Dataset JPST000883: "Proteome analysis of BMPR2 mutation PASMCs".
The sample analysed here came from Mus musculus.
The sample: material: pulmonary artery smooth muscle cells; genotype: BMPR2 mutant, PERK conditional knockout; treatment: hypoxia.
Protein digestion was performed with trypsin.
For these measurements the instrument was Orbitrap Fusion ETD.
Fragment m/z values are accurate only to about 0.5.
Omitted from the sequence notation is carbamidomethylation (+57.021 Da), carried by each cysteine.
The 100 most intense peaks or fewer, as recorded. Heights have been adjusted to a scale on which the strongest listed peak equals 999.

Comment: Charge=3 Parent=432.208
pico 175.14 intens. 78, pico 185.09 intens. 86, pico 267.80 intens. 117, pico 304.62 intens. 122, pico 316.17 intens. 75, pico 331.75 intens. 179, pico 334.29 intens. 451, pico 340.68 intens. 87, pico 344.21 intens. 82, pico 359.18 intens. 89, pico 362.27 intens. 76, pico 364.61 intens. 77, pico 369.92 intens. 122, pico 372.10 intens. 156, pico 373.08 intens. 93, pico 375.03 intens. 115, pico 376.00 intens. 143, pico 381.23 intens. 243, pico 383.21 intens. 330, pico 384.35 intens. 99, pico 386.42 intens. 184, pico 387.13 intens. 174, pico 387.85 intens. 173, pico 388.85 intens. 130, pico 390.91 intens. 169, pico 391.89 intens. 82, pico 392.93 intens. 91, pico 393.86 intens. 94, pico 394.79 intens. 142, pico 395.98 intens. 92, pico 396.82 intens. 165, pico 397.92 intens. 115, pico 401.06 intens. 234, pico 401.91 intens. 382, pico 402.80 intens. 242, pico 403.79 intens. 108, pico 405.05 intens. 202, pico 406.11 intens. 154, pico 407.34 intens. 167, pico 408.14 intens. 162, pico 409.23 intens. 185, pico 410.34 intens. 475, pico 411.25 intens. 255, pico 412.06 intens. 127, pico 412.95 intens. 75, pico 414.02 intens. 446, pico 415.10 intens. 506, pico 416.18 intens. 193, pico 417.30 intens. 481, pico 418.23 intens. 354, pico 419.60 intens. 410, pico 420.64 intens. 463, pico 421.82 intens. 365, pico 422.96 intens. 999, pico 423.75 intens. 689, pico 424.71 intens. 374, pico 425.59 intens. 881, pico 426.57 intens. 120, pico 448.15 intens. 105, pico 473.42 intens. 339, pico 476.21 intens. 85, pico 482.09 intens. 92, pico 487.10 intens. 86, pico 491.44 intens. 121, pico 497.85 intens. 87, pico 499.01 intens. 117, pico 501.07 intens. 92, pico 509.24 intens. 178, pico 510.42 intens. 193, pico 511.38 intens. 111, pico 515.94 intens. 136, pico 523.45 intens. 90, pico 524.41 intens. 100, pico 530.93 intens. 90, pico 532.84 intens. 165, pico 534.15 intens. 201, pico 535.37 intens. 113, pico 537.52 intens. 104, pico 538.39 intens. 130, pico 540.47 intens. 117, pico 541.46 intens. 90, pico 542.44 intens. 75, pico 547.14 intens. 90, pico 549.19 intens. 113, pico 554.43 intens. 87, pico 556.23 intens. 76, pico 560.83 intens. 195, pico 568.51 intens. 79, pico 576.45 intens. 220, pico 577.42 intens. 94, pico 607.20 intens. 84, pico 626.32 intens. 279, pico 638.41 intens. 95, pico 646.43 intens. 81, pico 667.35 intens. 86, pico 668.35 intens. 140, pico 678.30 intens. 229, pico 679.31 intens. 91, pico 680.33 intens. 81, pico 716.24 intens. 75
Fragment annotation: 175.14 -> y1 +R; 405.05 -> y3 +VM; 331.75 -> y5²⁺ +QE; 532.84 -> y9²⁺; 560.83 -> b10²⁺; 267.80 -> b5²⁺ or y4²⁺; 381.23 -> y6²⁺ or b7²⁺; 387.13 -> b4 or y3-H2O; 534.15 -> y4 or b5
Leading candidate: DDGVFVQEVMR
Assignment confidence: fairly high
Elemental formula: C55H87N15O19S; Matched intensity: 8%; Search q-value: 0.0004; Protein: PDZ domain-containing protein (Ahnak, Q8CEX7); Protein's organism: Mus musculus